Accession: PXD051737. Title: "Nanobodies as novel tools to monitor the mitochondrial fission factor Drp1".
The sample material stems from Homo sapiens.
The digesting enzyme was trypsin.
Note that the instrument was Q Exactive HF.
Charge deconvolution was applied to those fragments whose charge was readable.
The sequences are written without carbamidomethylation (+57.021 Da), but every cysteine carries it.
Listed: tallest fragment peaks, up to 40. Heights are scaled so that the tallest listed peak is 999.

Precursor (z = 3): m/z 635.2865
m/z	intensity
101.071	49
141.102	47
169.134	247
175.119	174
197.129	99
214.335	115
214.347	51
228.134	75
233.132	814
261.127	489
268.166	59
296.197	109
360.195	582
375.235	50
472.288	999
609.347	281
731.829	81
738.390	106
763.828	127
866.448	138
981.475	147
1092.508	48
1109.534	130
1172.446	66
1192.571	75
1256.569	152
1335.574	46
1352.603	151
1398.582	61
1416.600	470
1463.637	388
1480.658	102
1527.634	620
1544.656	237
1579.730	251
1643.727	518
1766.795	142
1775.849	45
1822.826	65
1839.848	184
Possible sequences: {"M[Oxidation]LVQCM[Oxidation]QDQEHPSIR": "99%"}
Modifications: oxidation on M1 and oxidation on M6
Chemical formula: C76H126N24O27S3
Calculated mass: 1902.8386 Da
Bond coverage: 12 of 14
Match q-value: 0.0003
Neutral mass: 1902.838 Da
Order not shown by the fragments: M1-L2, S13-I14
Identified fragments:
ion	m/z
Q immonium	101.071
y1+	175.119
b2-CH4SO+	197.129
y4-NH3++	228.134
a2+	233.132
b2+	261.127
b3-CH4SO+	296.197
b3+	360.195
y3+	375.235
y4+	472.288
y5+	609.347
y6+	738.390
y12-H2O++	763.828
y7+	866.448
y8+	981.475
y9-NH3+	1092.508
y9+	1109.534
y10-CH4SO+	1192.571
y10+	1256.569
y11-CH4SO+	1352.603
y11-H2O+	1398.582
y11+	1416.600
y12-CH4SO+	1480.658
y12-NH3+	1527.634
y12+	1544.656
y13-CH4SO+	1579.730
y13+	1643.727